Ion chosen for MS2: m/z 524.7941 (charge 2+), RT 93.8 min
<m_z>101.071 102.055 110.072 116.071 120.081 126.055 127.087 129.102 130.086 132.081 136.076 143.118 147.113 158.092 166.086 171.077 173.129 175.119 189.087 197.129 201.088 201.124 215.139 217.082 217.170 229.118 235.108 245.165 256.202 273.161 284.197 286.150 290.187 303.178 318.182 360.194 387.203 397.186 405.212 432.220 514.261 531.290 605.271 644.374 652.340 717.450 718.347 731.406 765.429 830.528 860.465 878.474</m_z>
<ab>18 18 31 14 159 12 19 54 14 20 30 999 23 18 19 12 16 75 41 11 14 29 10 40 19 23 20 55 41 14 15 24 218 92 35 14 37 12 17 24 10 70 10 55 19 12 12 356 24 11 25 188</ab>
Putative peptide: [Carbamidomethyl]-IFSIVEQR
Match confidence: probable
Calculated monoisotopic mass: 1047.5713 Da | Precursor error: +2.2 ppm | Explained intensity: 80% | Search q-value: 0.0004 | Protein: Histidine--tRNA ligase, cytoplasmic (HARS1, P12081) | Position in protein: 389-396 | Species: Homo sapiens | Observed mass: 1047.574 Da | Residues whose order the peaks leave open: none
Annotation: immonium Q 101.07, immonium E 102.06, immonium F 120.08, a1+ 143.12, y1-NH3+ 158.09, internal-SI-CO 173.13, y1+ 175.12, internal-SI 201.12, internal-VE 229.12, internal-FS 235.11, y2-NH3+ 286.15, a2+ 290.19, y2+ 303.18, b2+ 318.18, b3-H2O+ 387.20, b3+ 405.21, y3+ 432.22, y4-NH3+ 514.26, y4+ 531.29, y5+ 644.37, y6+ 731.41, y7-H2O+ 860.47, y7+ 878.47

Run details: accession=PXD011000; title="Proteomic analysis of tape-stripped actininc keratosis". Sampled organism(s): Homo sapiens. The study evaluates tape stripping of the stratum corneum as a non-invasive way to profile the skin proteome in actinic keratosis. Tape strips from lesional and normal skin of five patients were analysed by label-free LC-MS/MS, each in two technical replicate injections. The sample: material: skin stratum corneum (tape strip); clinical group: actinic keratosis lesion. Protein digestion was performed with trypsin. Fragmentation: HCD; instrument: Q Exactive.